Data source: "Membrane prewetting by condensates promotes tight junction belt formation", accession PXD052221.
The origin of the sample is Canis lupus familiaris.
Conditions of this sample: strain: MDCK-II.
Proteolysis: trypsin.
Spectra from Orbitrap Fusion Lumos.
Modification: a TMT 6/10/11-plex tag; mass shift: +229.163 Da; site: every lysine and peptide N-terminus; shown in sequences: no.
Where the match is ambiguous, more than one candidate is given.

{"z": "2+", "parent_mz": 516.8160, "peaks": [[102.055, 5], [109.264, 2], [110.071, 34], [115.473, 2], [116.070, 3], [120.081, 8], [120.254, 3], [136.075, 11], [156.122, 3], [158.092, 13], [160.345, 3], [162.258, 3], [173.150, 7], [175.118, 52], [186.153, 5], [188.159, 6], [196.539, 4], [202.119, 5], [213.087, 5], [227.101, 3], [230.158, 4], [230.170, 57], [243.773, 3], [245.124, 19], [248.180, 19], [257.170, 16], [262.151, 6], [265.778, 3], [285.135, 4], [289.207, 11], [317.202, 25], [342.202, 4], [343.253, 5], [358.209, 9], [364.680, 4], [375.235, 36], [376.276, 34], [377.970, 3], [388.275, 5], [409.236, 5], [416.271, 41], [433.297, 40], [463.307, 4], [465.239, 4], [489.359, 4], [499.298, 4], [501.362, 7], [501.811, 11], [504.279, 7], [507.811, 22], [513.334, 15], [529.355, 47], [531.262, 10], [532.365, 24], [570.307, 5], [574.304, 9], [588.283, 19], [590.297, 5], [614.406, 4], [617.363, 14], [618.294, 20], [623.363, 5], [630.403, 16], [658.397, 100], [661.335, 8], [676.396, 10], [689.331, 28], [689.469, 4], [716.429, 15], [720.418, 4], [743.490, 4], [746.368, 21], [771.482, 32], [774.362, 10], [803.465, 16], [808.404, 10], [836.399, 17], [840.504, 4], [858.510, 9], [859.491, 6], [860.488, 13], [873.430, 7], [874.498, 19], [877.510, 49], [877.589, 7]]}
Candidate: SVIELSR, 0.65; or SVIEISR, 0.35
Fragment assignments (first sequence):
658.397	b4
230.170	intact tag
175.118	y1
529.355	b3
416.271	b2
375.235	y3
771.482	b5
317.202	b1
507.811	precursor-H2O^2
245.124	y2-NH3
630.403	a4
716.429	y6
617.363	y5
158.092	y1-NH3
289.207	a1
358.209	y3-NH3
858.510	b6
504.279	y4
501.362	a3
262.151	y2
102.055	Imm-E
388.275	a2
840.504	b6-H2O
743.490	a5
342.202	int VIE